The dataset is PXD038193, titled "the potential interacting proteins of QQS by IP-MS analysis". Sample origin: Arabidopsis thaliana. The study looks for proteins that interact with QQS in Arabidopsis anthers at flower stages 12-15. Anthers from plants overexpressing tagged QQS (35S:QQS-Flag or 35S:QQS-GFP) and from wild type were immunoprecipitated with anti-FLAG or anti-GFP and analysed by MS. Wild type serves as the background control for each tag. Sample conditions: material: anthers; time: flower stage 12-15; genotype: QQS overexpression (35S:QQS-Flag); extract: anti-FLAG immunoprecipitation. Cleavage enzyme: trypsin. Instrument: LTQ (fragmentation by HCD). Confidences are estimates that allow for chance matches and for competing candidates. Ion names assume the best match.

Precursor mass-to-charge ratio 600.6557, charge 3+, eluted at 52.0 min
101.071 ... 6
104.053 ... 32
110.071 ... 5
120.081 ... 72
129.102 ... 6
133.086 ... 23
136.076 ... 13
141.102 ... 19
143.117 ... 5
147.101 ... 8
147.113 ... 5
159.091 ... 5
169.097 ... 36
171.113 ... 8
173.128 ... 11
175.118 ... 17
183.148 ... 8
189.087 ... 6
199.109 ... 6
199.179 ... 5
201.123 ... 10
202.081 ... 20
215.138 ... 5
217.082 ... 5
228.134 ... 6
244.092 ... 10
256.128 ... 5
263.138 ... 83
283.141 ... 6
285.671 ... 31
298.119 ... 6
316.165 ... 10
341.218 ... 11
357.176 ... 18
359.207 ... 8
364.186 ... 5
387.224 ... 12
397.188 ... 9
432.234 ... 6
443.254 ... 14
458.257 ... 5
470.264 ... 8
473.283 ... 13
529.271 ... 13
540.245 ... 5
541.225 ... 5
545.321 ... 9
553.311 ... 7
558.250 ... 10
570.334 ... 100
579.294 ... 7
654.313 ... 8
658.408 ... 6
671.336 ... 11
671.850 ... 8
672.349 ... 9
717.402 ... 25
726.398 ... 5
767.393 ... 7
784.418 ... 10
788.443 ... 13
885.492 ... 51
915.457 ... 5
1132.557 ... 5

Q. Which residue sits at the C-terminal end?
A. Arginine, written R.

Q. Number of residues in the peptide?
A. Residue count: 16.

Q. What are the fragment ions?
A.
Q immonium: 101.071
M immonium: 104.053
F immonium: 120.081
PA-28 internal: 141.102
PA internal: 169.097
y1: 175.118
b2: 202.081
NI internal: 228.134
NE internal: 244.092
PGQ internal: 283.141
y5(2+): 285.671
PAF internal: 316.165
INE internal: 357.176
y6(2+): 359.207
y8(2+): 443.254
y4: 473.283
b5-18: 540.245
b5-17: 541.225
y5-17: 553.311
b5: 558.250
y5: 570.334
b6-17: 654.313
b6: 671.336
y6: 717.402
b7-17: 767.393
b7: 784.418
y7: 788.443
y8: 885.492
b8: 915.457

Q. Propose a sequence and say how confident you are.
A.
1. SNINEILMPAFPGQLR [99%]

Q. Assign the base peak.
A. Ion: y5. m/z: 570.334. Corresponds to the last 5 residues (PGQLR), charge 1+.